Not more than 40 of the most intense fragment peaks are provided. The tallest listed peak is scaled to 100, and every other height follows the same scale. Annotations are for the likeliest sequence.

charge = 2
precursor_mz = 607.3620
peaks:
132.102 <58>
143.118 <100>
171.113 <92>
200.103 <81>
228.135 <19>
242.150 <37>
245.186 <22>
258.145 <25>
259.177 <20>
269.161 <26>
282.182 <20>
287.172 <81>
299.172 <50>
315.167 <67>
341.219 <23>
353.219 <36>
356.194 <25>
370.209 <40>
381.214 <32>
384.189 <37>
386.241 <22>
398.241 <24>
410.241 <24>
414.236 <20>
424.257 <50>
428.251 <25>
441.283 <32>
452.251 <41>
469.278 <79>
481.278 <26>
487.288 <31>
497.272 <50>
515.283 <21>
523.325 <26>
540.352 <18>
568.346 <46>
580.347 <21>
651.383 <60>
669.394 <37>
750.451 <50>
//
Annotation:
ion	m/z
y1 +L	132.102
y2 +I	245.186
b2 +GI	171.113
b3 +A	242.150
b4 +Q	370.209
b5 +V	469.278
b6 +V	568.346
b7 +T	669.394
y5-18	428.251
b5-17	452.251
b7-18	651.383
b8-18	750.451
a2	143.118
a5	441.283
a6	540.352
int(AQ)	200.103
int(QV)	228.135
int(TVG)	258.145
int(AQV)	299.172
int(GSGI)	315.167
int(AQVV)	398.241
Candidates, best first:
  GIAQVVTVGSGIL [99%]
Formula: C54H96N14O17; Theoretical neutral mass: 1212.7078 Da; Precursor mass error: +1.4 ppm; Share of listed intensity explained: 63%; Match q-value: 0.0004; Measured neutral mass: 1212.709 Da

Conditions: Organism of origin: Caenorhabditis elegans. Experimental condition: strain: syp-4::ha(ie29); gfp::cosa-1(meIs8); genotype: HA-tagged SYP-4, GFP-tagged COSA-1; material: meiotic nuclei from germline; time: young adult (48 hours after L1); medium: peptone-enriched nematode growth medium with E. coli OP50; treatment: bait: anti-HA antibody (SYP-4::HA); extract: anti-HA immunoprecipitation, in-gel digestion. The peptides result from digestion with chymotrypsin.